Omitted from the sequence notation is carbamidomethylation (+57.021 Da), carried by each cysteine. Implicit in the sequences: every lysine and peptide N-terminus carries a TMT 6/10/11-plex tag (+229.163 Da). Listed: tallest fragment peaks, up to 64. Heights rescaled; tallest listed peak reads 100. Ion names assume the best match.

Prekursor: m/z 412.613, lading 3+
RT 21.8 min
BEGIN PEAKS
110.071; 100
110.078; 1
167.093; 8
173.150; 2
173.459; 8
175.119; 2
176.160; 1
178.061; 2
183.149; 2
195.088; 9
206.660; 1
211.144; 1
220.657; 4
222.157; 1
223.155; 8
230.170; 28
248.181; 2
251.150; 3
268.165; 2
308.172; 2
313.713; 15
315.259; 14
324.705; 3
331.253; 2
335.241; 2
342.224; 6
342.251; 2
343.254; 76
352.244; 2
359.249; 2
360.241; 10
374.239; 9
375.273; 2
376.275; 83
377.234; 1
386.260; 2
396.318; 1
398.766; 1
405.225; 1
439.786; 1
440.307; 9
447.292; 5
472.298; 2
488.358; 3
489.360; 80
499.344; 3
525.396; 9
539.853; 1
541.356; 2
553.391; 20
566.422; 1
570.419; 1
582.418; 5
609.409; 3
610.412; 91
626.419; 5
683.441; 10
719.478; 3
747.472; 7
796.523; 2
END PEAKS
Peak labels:
y1 +K	376.275
y2 +I	489.360
y3 +H	626.419
y3++	313.713
y4 +G	683.441
y4++	342.224
y5 +L	796.523
y5++	398.766
y6++ +P	447.292
b1 +L	343.254
b2 +P	440.307
b3 +L	553.391
b4 +G	610.412
b5 +H	747.472
b5++	374.239
y1-NH3	359.249
a1	315.259
a3	525.396
a4	582.418
a5	719.478
internal GH-CO	167.093
internal PL-CO	183.149
internal GH	195.088
internal PL	211.144
internal HI-CO	223.155
internal HI	251.150
internal PLG	268.165
internal LGH	308.172
internal PLGH	405.225
imm(H)	110.071
intact tag	230.170
Hits:
1) LPLGHIK, probability 99%
PTMs: only the fixed ones
Formula: C53[13C]8H104N12[15N]2O12
Intensity explained: 90%
Backbone bonds with an ion: 6 of 6
Protein: Leukotriene A-4 hydrolase (LTA4H, P09960)
Protein positions: 513-519
Measured neutral mass: 1234.817 Da
Peptide ends: one end was not made by the enzyme

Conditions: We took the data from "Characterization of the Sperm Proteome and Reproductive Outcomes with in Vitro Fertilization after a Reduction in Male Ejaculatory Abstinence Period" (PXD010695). The sample originates from Homo sapiens. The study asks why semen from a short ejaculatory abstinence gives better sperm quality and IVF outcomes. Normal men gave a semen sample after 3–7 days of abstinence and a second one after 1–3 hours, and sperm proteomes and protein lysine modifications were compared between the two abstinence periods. Recorded for this sample: material: sperm from semen; clinical group: normal. Cleavage enzyme: trypsin. These are HCD spectra acquired on Orbitrap Fusion.